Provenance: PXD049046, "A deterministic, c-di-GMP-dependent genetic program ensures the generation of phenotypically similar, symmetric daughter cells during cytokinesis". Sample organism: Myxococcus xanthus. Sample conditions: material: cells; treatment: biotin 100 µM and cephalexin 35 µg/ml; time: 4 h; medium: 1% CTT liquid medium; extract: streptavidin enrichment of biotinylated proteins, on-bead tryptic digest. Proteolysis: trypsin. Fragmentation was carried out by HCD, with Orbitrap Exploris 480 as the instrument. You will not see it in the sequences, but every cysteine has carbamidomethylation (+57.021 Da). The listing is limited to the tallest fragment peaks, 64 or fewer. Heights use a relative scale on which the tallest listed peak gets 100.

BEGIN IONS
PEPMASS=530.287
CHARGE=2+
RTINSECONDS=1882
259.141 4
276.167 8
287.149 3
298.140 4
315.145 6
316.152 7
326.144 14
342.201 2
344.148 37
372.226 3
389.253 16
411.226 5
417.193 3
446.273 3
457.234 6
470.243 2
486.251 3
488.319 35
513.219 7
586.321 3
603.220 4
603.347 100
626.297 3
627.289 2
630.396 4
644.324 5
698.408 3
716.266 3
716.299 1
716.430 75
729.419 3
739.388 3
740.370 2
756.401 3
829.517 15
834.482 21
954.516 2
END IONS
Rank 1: DDLLDVLTR 99%
Chemical formula: C45H78N12O17 | Share of listed intensity explained: 74% | Cleavages seen: 6 of 8 | Species: Myxococcus xanthus | Neutral mass: 1058.559 Da | Order taken from the database: T8-R9
Ion assignments: 259.141 -> y2-NH3, 276.167 -> y2, 316.152 -> a3, 342.201 -> internal DLL, 344.148 -> b3, 372.226 -> y3-NH3, 389.253 -> y3, 457.234 -> b4, 488.319 -> y4, 586.321 -> y5-NH3, 603.347 -> y5, 716.430 -> y6, 829.517 -> y7